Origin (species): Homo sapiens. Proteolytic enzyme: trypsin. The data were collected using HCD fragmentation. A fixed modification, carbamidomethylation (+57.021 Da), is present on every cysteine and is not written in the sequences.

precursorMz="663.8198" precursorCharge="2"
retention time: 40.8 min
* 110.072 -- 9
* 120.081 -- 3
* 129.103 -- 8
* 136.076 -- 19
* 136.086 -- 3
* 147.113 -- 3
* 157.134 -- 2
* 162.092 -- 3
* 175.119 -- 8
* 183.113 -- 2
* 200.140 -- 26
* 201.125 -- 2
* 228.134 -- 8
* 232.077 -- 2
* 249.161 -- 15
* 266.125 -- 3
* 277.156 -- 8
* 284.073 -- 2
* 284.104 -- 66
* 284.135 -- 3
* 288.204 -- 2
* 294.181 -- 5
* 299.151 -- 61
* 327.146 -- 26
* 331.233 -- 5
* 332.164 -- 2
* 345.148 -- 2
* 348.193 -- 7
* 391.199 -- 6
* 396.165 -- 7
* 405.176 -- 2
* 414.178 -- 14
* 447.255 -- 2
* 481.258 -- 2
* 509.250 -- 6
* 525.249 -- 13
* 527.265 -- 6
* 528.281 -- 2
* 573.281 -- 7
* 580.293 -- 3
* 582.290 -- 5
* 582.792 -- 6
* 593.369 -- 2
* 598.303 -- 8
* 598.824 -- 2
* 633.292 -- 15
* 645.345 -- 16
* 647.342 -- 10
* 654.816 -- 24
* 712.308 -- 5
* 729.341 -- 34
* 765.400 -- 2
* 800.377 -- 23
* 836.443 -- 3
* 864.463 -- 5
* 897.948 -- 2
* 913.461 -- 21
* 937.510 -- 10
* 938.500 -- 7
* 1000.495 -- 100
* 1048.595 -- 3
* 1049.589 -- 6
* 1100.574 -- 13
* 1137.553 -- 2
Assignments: 1000.495 [y8+]; 299.151 [a2+]; 729.341 [y5+]; 327.146 [b2+]; 654.816 [precursor-H2O++]; 800.377 [y6+]; 913.461 [y7+]; 136.076 [Y immonium]; 414.178 [b3+]; 110.072 [H immonium]; 175.119 [y1+]; 598.303 [b5+]; 396.165 [b3-H2O+]; 509.250 [b4-H2O+]; 527.265 [b4+]; 712.308 [y5-NH3+]; 120.081 [F immonium]; 162.092 [a1+]; 580.293 [b5-H2O+]; 183.113 [int SL-H2O]; 1137.553 [y9+]; 201.125 [int SL]
Candidate sequences:
#1 (ac)-FHSLAPMYYR - confident, 99%
Chemical formula: C63H87N15O15S
Calculated mass: 1325.6227 Da
Explained intensity: 55%
Protein match: Ras-related protein Rab-31 (RAB31, Q13636)
Residues: 68-77
Precursor neutral mass: 1325.625 Da
Residues the ladder does not order: P6-Y9